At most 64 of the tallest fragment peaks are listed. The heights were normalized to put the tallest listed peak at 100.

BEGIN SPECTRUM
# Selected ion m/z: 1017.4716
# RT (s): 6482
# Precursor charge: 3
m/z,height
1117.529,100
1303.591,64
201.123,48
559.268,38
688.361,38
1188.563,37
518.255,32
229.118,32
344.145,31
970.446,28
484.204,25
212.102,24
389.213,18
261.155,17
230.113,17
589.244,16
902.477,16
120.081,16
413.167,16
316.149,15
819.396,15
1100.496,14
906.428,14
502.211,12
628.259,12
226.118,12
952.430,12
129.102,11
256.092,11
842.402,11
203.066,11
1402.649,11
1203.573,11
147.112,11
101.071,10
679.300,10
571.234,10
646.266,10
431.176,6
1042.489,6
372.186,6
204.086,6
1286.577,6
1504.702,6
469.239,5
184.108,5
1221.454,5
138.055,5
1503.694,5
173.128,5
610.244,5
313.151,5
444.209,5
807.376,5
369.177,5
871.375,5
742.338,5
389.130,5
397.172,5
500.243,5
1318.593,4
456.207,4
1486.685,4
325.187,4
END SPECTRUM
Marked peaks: 147.112 is y1 +K, 261.155 is y2 +N, 389.213 is y3 +Q, 518.255 is y4 +E, 688.361 is y6 +GL, 819.396 is y7 +M, 906.428 is y8 +S, 1117.529 is y10 +PN, 559.268 is y10^2, 1188.563 is y11 +A, 1303.591 is y12 +D, 1402.649 is y13 +V, 1503.694 is y14 +T, 229.118 is b2 +DL, 344.145 is b3 +D, 431.176 is b4 +S, 502.211 is b5 +A, 589.244 is b6 +S, 646.266 is b7 +G, 871.375 is b9 +PQ, 970.446 is b10 +V, 1318.593 is b13 +SNF, 129.102 is y1-H2O, 372.186 is y3-NH3, 500.243 is y4-H2O, 1100.496 is y10-NH3, 1486.685 is y14-NH3, 807.376 is y15-H2O^2, 413.167 is b4-H2O, 484.204 is b5-H2O, 571.234 is b6-H2O, 628.259 is b7-H2O, 952.430 is b10-H2O, 201.123 is a2, 316.149 is a3, 184.108 is internal-PN-CO, 203.066 is internal-DS, 212.102 is internal-PN, 226.118 is internal-PQ, 230.113 is internal-TQ, 313.151 is internal-ASGP, 325.187 is internal-PQV, 444.209 is internal-QTVD, 101.071 is imm. Q, 120.081 is imm. F, 1504.702 is y14 isotope
Candidate sequences:
* DLDSASGPQVSNFTQTVDAPNSMGLEQNK | very high
Calculated mass: 3049.3935 Da | Error: -0.2 ppm | Source protein: Histone-lysine N-methyltransferase 2A (KMT2A, Q03164) | Organism: Homo sapiens | Order not fixed by the main ion series: D1-L2, P8-Q9, S11-F13, T14-Q15, P20-N21, G24-L25

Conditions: Organism of origin: Homo sapiens. Recorded for this sample: method: strong cation exchange fractionation; extract: strong cation exchange peptide fraction; fraction: SCX fraction 2. Digestion enzyme: trypsin. Acquired with HCD fragmentation.